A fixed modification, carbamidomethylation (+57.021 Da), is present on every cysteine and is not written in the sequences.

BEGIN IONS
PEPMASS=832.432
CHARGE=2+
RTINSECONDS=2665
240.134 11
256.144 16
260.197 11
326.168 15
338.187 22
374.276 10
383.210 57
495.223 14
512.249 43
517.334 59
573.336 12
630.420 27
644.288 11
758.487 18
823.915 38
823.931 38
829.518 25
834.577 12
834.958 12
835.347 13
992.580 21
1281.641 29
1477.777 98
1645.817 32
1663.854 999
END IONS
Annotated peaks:
260.197	y2
517.334	y5
630.420	y6
758.487	y7
829.518	y8
992.580	y9
1281.641	y11
1477.777	y13
383.210	b3
512.249	b4
835.347	b6
256.144	a2
823.915	prec-NH3(2+)
1663.854	prec
Assignment: WPVECYAQLGSLLK
ID confidence: almost certain, 99%
Other contenders: none
Modified residues: only the fixed ones
Chemical formula: C77H118N18O21S
Share of listed intensity explained: 89%
Bonds covered: 9 of 13
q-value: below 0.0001

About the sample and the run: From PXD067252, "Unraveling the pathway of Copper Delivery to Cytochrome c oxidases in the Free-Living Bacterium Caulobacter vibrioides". The biological material was derived from Caulobacter vibrioides NA1000. The protease used was trypsin. Note that the instrument was timsTOF Pro.